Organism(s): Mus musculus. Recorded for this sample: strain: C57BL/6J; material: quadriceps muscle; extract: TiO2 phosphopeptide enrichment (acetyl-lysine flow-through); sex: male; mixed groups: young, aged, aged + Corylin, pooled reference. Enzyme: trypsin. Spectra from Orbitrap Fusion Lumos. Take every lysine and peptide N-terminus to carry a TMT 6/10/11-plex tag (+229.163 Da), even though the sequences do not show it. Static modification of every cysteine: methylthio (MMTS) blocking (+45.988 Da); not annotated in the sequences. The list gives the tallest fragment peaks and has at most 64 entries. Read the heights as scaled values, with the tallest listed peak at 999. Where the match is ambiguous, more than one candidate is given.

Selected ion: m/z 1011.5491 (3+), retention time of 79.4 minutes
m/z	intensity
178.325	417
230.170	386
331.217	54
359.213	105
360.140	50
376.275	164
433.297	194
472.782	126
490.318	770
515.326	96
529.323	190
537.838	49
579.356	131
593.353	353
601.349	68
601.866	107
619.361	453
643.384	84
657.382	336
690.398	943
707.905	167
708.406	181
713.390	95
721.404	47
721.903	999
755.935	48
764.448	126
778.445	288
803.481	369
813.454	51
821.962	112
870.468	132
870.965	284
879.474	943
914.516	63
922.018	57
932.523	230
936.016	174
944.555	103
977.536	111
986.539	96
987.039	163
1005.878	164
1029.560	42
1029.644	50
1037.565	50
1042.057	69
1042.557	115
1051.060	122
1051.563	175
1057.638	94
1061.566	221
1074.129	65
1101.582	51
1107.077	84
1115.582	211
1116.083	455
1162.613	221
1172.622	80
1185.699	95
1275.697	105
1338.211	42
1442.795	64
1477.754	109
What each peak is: 376.275 (y1) | 433.297 (y2) | 490.318 (y3) | 619.361 (y4) | 690.398 (y5) | 803.481 (y6) | 932.523 (y7) | 1061.566 (y8) | 1162.613 (y9) | 1275.697 (y10) | 1477.754 (y12) | 359.213 (b1) | 944.555 (b4) | 472.782 (b4^2) | 1057.638 (b5) | 529.323 (b5^2) | 1185.699 (b6) | 593.353 (b6^2) | 657.382 (b7^2) | 1442.795 (b8) | 721.903 (b8^2) | 778.445 (b9^2) | 821.962 (b10^2) | 879.474 (b11^2) | 936.016 (b12^2) | 986.539 (b13^2) | 1051.060 (b14^2) | 1115.582 (b15^2) | 601.349 (y4-18) | 914.516 (y7-18) | 713.390 (b8-17^2) | 813.454 (b10-17^2) | 870.468 (b11-18^2) | 870.965 (b11-17^2) | 977.536 (b13-18^2) | 1042.057 (b14-18^2) | 1042.557 (b14-17^2) | 1107.077 (b15-17^2) | 331.217 (a1) | 1029.644 (a5) | 1005.878 (parent-17^3) | 360.140 (TEQ(deam) internal) | 230.170 (whole tag) | 987.039 (b13^2+i) | 1051.563 (b14^2+i) | 1116.083 (b15^2+i)
Interpretation: ENKNLQQEISDLTEQ(deam)IAEGGK
Probability correct: 99%
Chemical formula: C121[13C]12H221N30[15N]3O46
Precursor mass error: -0.9 ppm
Explained intensity: 85%
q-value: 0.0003
Residues whose order the peaks leave open: N2-N4